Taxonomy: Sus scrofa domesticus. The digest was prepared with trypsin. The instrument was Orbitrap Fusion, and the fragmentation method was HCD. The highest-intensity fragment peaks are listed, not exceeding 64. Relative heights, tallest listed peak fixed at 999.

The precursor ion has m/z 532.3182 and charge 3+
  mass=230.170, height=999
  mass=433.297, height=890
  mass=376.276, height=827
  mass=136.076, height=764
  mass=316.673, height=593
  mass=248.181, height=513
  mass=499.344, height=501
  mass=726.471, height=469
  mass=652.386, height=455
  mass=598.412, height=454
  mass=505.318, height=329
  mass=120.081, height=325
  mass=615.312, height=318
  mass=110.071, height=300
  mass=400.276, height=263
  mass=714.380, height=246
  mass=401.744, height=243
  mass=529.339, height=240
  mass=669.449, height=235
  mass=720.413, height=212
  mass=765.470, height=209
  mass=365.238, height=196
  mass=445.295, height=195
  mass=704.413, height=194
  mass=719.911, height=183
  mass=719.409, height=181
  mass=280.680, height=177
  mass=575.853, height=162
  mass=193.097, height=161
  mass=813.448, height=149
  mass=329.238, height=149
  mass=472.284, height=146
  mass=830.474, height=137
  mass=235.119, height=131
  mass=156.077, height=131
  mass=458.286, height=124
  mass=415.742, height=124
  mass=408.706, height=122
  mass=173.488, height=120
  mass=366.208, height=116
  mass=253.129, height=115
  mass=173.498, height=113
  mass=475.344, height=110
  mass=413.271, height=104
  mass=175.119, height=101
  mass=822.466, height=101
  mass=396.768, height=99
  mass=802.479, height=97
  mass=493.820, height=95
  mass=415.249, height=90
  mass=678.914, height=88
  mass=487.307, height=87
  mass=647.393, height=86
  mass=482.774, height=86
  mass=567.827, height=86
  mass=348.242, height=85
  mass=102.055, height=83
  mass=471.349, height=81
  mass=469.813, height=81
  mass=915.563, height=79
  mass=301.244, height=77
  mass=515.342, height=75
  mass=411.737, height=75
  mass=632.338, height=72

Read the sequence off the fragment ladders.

In neutral form, the 3+ precursor at m/z 532.3182 has a mass of 1593.933 Da.

Take water plus a proton (19.018) as the start and read the y series from the C-terminus:
y1 376.276: +357.258 = K(+229.16)
y2 505.318: +129.042 = E
y3 652.386: +147.068 = F
y4 765.470: +113.084 = L/I
Whole peptide (MH+) minus the last y ion: 829.47 = a gap that this step does not resolve

b fragments, read from the N-terminus, starting with one proton (1.007):
b? 632.338: +631.331 = a gap that this step does not resolve
b? 830.474: +198.136 = tentatively V + V

These steps get as far as [gap 631.331][gap 198.136]LFEK[+229.1629], leaving the gaps open. Any L could be I.

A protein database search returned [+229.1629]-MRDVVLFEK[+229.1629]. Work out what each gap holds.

[+229.1629]-MRD accounts for the 631.331 gap (calc. 631.331).
VV accounts for the 198.136 gap (calc. 198.137).
Its calculated mass is 1593.932 Da, and the precursor gives 1593.933.

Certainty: 0.99
Ions assigned: immonium E (102.06); immonium F (120.08); tag ion (230.17); b3^2+ (316.67); b4^2+ (366.21); y1 (376.28); b5^2+ (415.74); b6^2+ (472.28); y2-H2O (487.31); y2 (505.32); b3-NH3 (615.31); b3 (632.34); y3 (652.39); b4-NH3 (714.38); y4 (765.47); a5 (802.48); b5-NH3 (813.45); b5 (830.47)